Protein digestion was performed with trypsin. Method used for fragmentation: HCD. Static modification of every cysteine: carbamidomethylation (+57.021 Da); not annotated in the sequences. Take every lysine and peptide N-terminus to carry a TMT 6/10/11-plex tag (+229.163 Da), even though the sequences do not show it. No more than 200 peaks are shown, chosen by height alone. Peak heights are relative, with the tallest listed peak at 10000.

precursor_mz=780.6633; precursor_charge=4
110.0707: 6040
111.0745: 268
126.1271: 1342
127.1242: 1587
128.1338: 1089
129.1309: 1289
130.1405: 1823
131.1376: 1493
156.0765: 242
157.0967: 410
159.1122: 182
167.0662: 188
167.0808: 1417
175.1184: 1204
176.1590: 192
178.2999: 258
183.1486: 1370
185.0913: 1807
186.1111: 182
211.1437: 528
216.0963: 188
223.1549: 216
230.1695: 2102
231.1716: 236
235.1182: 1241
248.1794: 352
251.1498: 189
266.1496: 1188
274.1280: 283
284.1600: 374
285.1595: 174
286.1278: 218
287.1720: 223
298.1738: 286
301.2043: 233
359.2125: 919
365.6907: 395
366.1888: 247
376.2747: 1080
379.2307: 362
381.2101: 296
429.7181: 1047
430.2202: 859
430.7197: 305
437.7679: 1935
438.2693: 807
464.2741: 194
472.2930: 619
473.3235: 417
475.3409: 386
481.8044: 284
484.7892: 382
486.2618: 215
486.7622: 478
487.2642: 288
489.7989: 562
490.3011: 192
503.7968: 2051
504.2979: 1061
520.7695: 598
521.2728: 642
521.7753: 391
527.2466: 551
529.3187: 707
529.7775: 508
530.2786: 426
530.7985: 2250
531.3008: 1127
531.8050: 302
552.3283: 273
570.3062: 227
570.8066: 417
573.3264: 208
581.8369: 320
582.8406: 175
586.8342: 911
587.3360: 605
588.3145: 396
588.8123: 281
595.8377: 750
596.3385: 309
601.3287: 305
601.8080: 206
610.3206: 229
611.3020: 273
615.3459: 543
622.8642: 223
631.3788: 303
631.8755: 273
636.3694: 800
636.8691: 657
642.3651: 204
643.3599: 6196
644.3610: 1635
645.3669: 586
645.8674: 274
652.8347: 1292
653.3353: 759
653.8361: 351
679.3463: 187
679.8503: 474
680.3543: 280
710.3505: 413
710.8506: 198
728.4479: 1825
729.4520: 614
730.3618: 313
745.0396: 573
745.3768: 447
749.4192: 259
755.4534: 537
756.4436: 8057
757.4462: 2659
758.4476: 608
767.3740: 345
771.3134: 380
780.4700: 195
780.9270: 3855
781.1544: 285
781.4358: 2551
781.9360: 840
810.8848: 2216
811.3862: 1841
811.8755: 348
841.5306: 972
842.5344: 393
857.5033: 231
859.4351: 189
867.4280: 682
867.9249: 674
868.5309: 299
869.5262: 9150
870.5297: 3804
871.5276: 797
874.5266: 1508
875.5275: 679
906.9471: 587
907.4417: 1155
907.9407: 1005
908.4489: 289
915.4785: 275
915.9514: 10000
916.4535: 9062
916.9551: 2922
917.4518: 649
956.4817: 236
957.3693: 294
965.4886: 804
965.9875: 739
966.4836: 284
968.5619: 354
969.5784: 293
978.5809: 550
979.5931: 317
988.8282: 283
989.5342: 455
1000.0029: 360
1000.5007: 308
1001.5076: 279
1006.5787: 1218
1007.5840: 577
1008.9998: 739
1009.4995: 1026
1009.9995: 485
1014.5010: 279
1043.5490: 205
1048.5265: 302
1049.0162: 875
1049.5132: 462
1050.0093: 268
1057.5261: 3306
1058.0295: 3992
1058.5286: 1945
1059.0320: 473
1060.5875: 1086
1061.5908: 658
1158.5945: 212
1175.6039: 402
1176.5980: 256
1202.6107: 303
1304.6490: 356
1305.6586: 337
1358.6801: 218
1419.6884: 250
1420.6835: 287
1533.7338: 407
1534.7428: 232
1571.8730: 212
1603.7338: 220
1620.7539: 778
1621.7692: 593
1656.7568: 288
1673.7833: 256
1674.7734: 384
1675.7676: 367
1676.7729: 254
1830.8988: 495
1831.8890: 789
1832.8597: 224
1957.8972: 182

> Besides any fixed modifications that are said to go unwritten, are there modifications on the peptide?
Nope.

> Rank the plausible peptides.
EIGNLLHPSVPISNDEDADNKVER
Assignment confidence: 99%
Next best: nothing close

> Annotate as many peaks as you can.
Imm-H	110.0707
Imm-H M+1	111.0745
tag reporter	126.1271
tag reporter	127.1242
tag reporter	128.1338
tag reporter	129.1309
tag reporter	130.1405
tag reporter	131.1376
PS-CO internal	157.0967
PS-H2O internal	167.0808
y1	175.1184
PI-CO internal	183.1486
PS internal	185.0913
PI internal	211.1437
LH-CO internal	223.1549
cleaved tag	230.1695
cleaved tag M+1	231.1716
HP internal	235.1182
LH internal	251.1498
PSV-H2O internal	266.1496
PSV internal	284.1600
PIS internal	298.1738
b1	359.2125
PSVP internal	381.2101
y5++	437.7679
y5++ M+1	438.2693
b2	472.2930
y6-NH3++	486.7622
y6-NH3++ M+1	487.2642
b7++	503.7968
b7++ M+1	504.2979
PISND internal	527.2466
b3	529.3187
y7++	530.7985
y7++ M+1	531.3008
y7++ M+2	531.8050
b8++	552.3283
b9-H2O++	586.8342
DNK internal	587.3360
y8++	588.3145
y8++ M+1	588.8123
b9++	595.8377
b9++ M+1	596.3385
b10-H2O++	636.3694
b10-H2O++ M+1	636.8691
b4	643.3599
b4 M+1	644.3610
b4 M+2	645.3669
y9++	652.8347
y9++ M+1	653.3353
y9++ M+2	653.8361
y10++	710.3505
y10++ M+1	710.8506
a5	728.4479
a5 M+1	729.4520
b5	756.4436
b5 M+1	757.4462
b5 M+2	758.4476
y11++	767.3740
y12++	810.8848
y12++ M+1	811.3862
a6	841.5306
a6 M+1	842.5344
y5-NH3	857.5033
y13++	867.4280
y13++ M+1	867.9249
b6	869.5262
b6 M+1	870.5297
b6 M+2	871.5276
y5	874.5266
y5 M+1	875.5275
y14-H2O++	906.9471
y14-NH3++	907.4417
y14-NH3++ M+1	907.9407
y14-NH3++ M+2	908.4489
y14++	915.9514
y14++ M+1	916.4535
y14++ M+2	916.9551
y14++ M+3	917.4518
y15-H2O++	956.4817
y15++	965.4886
y15++ M+1	965.9875
y15++ M+2	966.4836
y16-H2O++	1000.0029
y16-H2O++ M+1	1000.5007
b7	1006.5787
b7 M+1	1007.5840
y16++	1008.9998
y16++ M+1	1009.4995
y16++ M+2	1009.9995
y17-H2O++	1048.5265
y17-NH3++	1049.0162
y17-NH3++ M+1	1049.5132
y17-NH3++ M+2	1050.0093
y17++	1057.5261
y17++ M+1	1058.0295
y17++ M+2	1058.5286
y17++ M+3	1059.0320
y7	1060.5875
y7 M+1	1061.5908
y8-NH3	1158.5945
y8	1175.6039
y8 M+1	1176.5980
y9	1304.6490
y9 M+1	1305.6586
y10	1419.6884
y10 M+1	1420.6835
y11	1533.7338
y11 M+1	1534.7428
y12-NH3	1603.7338
y12	1620.7539
y12 M+1	1621.7692
y14	1830.8988
y14 M+1	1831.8890

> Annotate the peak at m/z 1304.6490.
The signal at m/z 1304.6490 is annotated y9: the last 9 residues (EDADNKVER), charge 1+.